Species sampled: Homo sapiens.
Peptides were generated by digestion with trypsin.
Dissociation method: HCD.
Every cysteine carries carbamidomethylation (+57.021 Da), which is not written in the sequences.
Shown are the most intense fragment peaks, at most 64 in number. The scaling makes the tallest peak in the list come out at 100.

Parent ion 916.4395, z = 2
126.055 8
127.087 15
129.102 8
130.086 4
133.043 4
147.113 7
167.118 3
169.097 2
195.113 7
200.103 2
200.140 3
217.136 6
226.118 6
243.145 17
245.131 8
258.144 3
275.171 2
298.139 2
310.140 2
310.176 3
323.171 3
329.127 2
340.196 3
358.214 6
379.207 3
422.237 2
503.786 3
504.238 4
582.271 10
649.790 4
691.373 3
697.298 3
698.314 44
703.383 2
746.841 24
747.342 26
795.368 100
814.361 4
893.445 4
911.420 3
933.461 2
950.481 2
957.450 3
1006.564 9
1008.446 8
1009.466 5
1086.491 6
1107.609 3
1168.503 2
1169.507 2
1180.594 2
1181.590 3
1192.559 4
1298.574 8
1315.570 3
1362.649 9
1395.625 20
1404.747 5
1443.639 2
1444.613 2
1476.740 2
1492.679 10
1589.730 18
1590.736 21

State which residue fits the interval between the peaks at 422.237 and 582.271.
The two peaks differ by 160.034; this matches cysteine (C) with carbamidomethylation, residue mass 160.031.

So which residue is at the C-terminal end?
K, that is, lysine.

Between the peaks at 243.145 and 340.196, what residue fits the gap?
Here the gap is 97.051, a match for proline (P) with its residue mass of 97.053.

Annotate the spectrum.
147.11 [y1], 275.17 [y2], 422.24 [y3], 582.27 [y4], 697.30 [y5], 957.45 [y7], 1086.49 [y8], 1298.57 [y10], 649.79 [y10++], 1395.63 [y11], 698.31 [y11++], 1492.68 [y12], 746.84 [y12++], 1589.73 [y13], 795.37 [y13++], 243.15 [b2], 340.20 [b3], 129.10 [y1-H2O], 130.09 [y1-NH3], 258.14 [y2-NH3], 226.12 [b2-NH3], 323.17 [b3-NH3], 167.12 [PP-CO internal], 195.11 [PP internal], 310.14 [PPD internal], 133.04 [Imm-C(cam)], 747.34 [y12++ isotope], 1590.74 [y13 isotope]

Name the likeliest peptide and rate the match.
(+43.01)-AKPPPPDEFLDCFQK (confidence 0.99)

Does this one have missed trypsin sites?
There are none.